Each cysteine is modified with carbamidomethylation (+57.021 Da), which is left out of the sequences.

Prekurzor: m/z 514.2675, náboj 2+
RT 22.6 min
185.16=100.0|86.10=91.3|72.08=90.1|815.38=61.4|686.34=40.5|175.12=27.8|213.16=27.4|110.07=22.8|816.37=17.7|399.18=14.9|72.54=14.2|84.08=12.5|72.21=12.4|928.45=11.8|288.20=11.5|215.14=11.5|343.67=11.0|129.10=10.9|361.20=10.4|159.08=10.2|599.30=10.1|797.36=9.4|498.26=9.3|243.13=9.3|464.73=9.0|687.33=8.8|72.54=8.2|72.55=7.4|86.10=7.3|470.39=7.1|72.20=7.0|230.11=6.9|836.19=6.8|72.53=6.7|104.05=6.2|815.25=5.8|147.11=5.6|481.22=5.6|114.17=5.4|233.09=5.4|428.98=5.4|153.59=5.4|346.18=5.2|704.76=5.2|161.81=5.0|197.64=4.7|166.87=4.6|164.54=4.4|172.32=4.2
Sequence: VLESTHWR
Chance of being right: 99%
PTMs: none
Error: -4.1 ppm
Intensity explained: 72%
Cleavages seen: 7 of 7
Protein: Nif-specific regulatory protein NifA (nifA, A0A0K2GIZ6)
Residues: 465-472
Taxon: Nitrospira moscoviensis
Measured neutral mass: 1026.520 Da
Order not shown by the fragments: none
Marked peaks: 72.08 -> imm. V, 86.10 -> imm. L/I, 110.07 -> imm. H, 175.12 -> y1, 185.16 -> a2, 213.16 -> b2, 215.14 -> int LE-CO, 243.13 -> int LE, 343.67 -> y5 2+, 361.20 -> y2, 399.18 -> y6-H2O 2+, 464.73 -> y7 2+, 481.22 -> y3-NH3, 498.26 -> y3, 599.30 -> y4, 686.34 -> y5, 797.36 -> y6-H2O, 815.38 -> y6, 928.45 -> y7

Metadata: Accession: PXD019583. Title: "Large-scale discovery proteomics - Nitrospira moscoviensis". Taxonomy: Nitrospira moscoviensis. Sample details: run type: fraction series; strain: M-1; genome: NZ_CP011801.1; material: cells; medium: NOB mineral salts medium with nitrite; setting: membrane bioreactor, steady state; extract: soluble protein fraction, high pH reversed-phase fractionated; fraction: high pH fraction 4. The protease here was trypsin. The data come from Q Exactive.